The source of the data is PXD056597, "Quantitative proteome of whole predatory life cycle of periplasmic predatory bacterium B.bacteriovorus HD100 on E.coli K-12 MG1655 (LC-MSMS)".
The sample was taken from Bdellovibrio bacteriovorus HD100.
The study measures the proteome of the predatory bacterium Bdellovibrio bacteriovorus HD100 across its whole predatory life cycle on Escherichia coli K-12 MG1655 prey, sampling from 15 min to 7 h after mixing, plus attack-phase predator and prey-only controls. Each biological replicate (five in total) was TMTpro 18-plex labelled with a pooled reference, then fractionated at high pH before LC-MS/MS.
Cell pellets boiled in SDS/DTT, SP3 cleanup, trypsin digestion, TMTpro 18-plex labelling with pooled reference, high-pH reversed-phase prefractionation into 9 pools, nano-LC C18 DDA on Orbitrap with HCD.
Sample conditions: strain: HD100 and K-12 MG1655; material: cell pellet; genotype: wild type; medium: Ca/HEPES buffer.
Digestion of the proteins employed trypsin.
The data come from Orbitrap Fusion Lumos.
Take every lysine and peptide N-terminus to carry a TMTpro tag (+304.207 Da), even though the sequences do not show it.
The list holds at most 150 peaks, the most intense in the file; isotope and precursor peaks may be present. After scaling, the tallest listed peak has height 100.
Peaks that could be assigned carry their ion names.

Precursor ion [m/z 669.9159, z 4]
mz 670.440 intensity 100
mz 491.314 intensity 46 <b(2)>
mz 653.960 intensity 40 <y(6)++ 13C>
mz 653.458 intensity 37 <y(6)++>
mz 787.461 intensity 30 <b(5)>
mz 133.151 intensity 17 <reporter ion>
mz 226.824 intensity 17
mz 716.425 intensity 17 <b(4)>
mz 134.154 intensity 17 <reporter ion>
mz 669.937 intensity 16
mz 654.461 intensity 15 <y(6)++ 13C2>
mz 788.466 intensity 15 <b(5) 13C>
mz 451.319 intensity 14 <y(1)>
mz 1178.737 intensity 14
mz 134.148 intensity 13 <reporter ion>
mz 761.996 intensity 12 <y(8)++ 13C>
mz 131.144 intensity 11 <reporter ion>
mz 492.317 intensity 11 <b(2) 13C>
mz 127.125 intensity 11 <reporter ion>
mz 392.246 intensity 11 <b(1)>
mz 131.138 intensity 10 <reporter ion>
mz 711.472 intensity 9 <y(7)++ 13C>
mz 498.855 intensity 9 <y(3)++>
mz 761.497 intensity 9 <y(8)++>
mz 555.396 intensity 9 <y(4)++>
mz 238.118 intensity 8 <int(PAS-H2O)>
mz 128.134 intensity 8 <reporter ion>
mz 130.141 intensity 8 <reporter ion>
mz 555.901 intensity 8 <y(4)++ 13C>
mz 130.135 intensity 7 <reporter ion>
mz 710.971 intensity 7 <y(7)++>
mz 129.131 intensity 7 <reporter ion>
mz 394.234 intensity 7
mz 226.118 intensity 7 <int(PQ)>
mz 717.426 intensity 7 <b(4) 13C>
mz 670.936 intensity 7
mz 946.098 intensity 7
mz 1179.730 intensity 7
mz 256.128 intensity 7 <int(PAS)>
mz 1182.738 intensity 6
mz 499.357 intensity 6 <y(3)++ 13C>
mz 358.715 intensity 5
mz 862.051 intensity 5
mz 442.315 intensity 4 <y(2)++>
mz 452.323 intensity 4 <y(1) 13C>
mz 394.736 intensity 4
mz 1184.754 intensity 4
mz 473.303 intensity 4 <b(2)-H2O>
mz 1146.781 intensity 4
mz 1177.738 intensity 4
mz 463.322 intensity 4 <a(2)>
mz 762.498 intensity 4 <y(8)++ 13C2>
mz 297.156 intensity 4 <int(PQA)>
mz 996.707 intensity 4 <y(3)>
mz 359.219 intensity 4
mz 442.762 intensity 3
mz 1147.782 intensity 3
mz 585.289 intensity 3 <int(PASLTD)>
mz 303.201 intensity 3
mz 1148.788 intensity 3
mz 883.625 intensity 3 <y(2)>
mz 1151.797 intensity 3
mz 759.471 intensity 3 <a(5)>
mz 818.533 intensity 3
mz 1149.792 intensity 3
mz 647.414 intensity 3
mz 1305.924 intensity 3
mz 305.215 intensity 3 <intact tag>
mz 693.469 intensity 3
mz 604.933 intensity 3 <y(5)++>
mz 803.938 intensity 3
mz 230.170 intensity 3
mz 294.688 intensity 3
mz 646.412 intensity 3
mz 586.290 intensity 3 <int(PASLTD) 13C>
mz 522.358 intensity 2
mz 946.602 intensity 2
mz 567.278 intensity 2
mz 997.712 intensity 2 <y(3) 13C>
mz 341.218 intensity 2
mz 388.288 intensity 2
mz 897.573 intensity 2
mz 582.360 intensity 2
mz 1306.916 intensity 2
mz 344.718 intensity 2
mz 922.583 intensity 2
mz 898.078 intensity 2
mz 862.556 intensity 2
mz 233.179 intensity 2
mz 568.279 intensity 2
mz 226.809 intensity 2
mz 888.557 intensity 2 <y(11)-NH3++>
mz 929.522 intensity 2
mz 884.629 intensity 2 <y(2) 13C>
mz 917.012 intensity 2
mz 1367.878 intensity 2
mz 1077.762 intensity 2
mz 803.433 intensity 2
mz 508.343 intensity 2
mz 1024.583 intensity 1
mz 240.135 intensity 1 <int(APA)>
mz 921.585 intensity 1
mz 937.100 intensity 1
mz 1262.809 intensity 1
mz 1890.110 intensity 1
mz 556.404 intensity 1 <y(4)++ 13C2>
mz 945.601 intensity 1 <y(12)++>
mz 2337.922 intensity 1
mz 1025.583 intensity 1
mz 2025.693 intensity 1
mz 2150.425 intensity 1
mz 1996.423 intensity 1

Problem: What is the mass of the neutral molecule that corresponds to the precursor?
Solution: 2675.634 Da, calculated as (m/z − 1.00728) × 4.

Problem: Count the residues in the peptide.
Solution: Length: 17 residues.

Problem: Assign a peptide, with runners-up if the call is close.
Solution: SVPQAPASLTDPVILKK [high, 99%]

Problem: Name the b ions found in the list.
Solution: b1, b2, b4 and b5.

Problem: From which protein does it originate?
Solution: Uncharacterized protein (Bd0274, Q6MR27), residues 183 to 199.

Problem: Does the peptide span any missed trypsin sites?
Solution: missed=1; after K16.

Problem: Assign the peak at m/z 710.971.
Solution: The peak at m/z 710.971 belongs to y(7)++, i.e. the last 7 residues (DPVILKK), charge 2+.